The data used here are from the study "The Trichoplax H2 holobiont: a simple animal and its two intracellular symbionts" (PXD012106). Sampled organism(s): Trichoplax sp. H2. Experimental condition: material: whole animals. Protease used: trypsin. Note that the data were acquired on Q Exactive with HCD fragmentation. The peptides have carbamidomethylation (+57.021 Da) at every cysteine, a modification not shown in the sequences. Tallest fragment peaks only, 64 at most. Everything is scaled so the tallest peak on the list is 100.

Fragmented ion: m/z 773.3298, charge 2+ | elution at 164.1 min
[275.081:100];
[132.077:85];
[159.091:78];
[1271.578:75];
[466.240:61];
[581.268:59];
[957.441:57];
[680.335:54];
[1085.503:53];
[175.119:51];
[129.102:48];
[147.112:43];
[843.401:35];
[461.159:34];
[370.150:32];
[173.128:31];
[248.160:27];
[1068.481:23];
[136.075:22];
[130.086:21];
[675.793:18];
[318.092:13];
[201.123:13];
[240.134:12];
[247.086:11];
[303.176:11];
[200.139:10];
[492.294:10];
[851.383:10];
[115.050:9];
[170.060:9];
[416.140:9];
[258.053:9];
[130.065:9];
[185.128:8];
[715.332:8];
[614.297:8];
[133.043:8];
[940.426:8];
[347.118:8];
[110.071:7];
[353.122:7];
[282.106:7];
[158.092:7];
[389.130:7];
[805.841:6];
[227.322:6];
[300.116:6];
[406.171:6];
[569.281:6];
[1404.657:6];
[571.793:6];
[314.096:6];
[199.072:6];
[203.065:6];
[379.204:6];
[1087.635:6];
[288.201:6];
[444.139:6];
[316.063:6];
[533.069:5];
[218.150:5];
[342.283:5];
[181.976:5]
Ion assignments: y1 +R = 175.119 | y2 +Q = 303.176 | y3 +Y = 466.240 | y4 +D = 581.268 | y5 +V = 680.335 | y6 +Y = 843.401 | y7 +N = 957.441 | y8 +Q = 1085.503 | y9 +W = 1271.578 | b2 +NC = 275.081 | b3 +W = 461.159 | y1-NH3 = 158.092 | y8-NH3 = 1068.481 | b2-NH3 = 258.053 | a2 = 247.086 | CW internal = 347.118 | QNY internal = 406.171 | imm. C(cam) = 133.043 | imm. Y = 136.075 | imm. W = 159.091
Rank 1: NCWQNYVDYQR
Match confidence: high
Theoretical neutral mass: 1544.6467 Da; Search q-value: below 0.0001; Source protein: Cytochrome c oxidase subunit (TRIADDRAFT_21297, B3RMH5); Residues: 27-37; Neutral mass: 1544.645 Da